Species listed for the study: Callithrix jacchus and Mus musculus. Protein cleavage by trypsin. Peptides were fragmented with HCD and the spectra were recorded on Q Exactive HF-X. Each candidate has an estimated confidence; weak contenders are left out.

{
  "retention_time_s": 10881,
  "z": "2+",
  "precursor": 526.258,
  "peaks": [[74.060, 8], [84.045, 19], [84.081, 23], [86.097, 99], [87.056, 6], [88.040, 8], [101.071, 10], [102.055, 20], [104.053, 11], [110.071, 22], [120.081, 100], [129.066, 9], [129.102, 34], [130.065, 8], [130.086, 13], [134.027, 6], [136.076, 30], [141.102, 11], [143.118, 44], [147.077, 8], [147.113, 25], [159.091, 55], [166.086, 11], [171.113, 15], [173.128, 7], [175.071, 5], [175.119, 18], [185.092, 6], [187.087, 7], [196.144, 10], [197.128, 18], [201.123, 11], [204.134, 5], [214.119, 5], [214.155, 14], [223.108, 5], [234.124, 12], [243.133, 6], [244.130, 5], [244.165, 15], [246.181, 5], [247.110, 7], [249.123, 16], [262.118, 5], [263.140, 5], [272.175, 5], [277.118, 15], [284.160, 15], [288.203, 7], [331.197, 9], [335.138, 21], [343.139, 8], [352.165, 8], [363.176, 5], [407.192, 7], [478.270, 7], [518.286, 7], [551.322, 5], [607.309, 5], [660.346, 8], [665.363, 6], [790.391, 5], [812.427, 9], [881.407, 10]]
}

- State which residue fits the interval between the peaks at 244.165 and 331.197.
  The observed gap, 87.032, agrees with the residue mass of serine (S), 87.032.

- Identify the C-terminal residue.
  K, lysine.

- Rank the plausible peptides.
  AVC(cm)LEFSPK
Probability correct: 99%
Not ruled out: none in contention

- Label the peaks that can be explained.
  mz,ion
84.045,E-H2O immonium
84.081,K-NH3 immonium
86.097,L/I immonium
102.055,E immonium
120.081,F immonium
129.102,y1-H2O
130.086,y1-NH3
143.118,a2
147.113,y1
171.113,b2
244.165,y2
331.197,y3
478.270,y4
607.309,y5
881.407,y7

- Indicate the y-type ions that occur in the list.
  y1, y2, y3, y4, y5 and y7.

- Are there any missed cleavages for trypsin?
  Zero missed sites.

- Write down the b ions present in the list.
  b2.